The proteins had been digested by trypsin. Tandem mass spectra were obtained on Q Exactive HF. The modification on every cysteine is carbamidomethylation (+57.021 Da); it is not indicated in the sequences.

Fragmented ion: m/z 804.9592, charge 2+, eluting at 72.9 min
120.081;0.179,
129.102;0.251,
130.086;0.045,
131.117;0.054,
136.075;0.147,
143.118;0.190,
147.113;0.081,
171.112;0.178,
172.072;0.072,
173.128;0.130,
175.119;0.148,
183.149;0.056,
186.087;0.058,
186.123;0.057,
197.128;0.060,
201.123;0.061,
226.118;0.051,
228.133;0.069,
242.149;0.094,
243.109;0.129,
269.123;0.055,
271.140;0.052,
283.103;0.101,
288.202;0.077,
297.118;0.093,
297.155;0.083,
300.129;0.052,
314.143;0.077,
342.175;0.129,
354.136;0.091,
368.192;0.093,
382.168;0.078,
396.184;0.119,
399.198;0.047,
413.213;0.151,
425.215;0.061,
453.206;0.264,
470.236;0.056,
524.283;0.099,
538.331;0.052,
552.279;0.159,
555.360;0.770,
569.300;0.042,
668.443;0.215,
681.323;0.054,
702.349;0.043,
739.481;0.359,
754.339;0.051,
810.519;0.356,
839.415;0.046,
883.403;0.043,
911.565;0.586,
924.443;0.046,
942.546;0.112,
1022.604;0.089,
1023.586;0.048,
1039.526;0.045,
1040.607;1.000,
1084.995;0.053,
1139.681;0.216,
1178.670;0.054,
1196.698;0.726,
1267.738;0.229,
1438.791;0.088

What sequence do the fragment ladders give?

In neutral form, the 2+ precursor at m/z 804.9592 has a mass of 1607.904 Da.

y series, read from the C-terminus, beginning at water plus a proton (19.018):
y1 175.119: +156.101 = R
y2 288.202: +113.083 = L/I
y? 555.360: +267.158 = a gap, left open
y? 668.443: +113.083 = L/I
y? 739.481: +71.038 = A
y? 810.519: +71.038 = A
y? 911.565: +101.046 = T
y? 1040.607: +129.042 = E
y? 1139.681: +99.074 = V
y? 1196.698: +57.017 = G
y? 1267.738: +71.040 = A
y? 1438.791: +171.053 = a gap, perhaps G + N
MH+ exceeds the last y ion by 170.12, corresponding to a gap, perhaps A + V, or G + L/I

The b-ion series, read from the N-terminus, with a start of 1.007 (one proton):
b2 171.112: +170.105 = a gap, perhaps A + V, or G + L/I
b3 228.133: +57.021 = G
b4 342.175: +114.042 = N
b5 413.213: +71.038 = A
b6 470.236: +57.023 = G
b7 569.300: +99.064 = V

Sequence with mass gaps: [170.105 Da]GNAGVETAAL[267.158 Da]LR. L stands for leucine or isoleucine, which have the same mass.

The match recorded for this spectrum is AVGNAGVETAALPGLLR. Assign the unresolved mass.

- AV: calculated 170.106, observed 170.105
- PGL: calculated 267.158, observed 267.158
Total: 1607.900 Da calculated, 1607.904 Da from the precursor.

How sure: very high
Matched peaks:
y1 175.119
y2 288.202
y5 555.360
y6 668.443
y7 739.481
y8 810.519
y9 911.565
y10 1040.607
y11 1139.681
y12 1196.698
y13 1267.738
y15 1438.791
b2 171.112
b3 228.133
b4 342.175
b5 413.213
b6 470.236
b7 569.300
y5-NH3 538.331
y10-H2O 1022.604
y10-NH3 1023.586
b5-NH3 396.184
b6-NH3 453.206
b7-NH3 552.279
b8-NH3 681.323
b11-NH3 924.443
a2 143.118
int GN 172.072
int NA 186.087
int GNA 243.109
int VGN 271.140
int GNAG 300.129